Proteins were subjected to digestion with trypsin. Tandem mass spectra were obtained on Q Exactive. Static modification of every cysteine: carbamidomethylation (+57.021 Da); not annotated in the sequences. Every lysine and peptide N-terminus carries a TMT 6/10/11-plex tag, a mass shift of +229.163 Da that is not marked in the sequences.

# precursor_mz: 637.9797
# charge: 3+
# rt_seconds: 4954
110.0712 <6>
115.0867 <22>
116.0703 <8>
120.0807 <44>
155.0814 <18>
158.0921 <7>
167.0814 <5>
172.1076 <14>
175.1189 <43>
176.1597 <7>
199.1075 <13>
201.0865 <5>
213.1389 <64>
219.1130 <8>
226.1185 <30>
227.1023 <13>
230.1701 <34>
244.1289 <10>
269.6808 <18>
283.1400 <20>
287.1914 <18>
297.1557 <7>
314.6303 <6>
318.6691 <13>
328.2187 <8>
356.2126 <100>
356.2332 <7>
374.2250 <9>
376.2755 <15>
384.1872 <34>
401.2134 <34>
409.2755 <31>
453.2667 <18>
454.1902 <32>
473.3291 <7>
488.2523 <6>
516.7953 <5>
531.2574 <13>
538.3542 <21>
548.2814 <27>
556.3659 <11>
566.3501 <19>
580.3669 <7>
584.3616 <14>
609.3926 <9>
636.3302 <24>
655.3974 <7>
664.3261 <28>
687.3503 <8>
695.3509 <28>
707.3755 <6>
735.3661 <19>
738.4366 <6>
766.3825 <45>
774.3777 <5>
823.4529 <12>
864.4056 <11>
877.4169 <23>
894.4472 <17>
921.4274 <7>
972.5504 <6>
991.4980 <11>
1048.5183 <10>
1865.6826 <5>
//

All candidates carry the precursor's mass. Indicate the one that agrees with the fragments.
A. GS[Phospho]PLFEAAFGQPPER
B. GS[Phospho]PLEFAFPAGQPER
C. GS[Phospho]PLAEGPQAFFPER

C
Matched b and y ion counts: 5 for A, 5 for B and 14 for C.

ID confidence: 0.99
Marked peaks: 356.2126 (b2-H3PO4), 766.3825 (y6), 120.0807 (immonium F), 175.1189 (y1), 230.1701 (intact tag), 384.1872 (y3-NH3), 401.2134 (y3), 454.1902 (b2), 226.1185 (internal PQ), 695.3509 (y5), 664.3261 (b4), 548.2814 (y4), 636.3302 (a4), 877.4169 (y7-NH3), 283.1400 (internal GPQ), 566.3501 (b4-H3PO4), 735.3661 (b5), 287.1914 (b1), 453.2667 (b3-H3PO4), 155.0814 (internal GP), 894.4472 (y7), 227.1023 (internal PE), 531.2574 (y4-NH3), 199.1075 (internal PE-CO), 823.4529 (b7-H3PO4), 991.4980 (y8), 864.4056 (b6), 1048.5183 (y9), 219.1130 (internal AF), 921.4274 (b7), 158.0921 (y1-NH3), 297.1557 (internal PQA), 201.0865 (internal AE)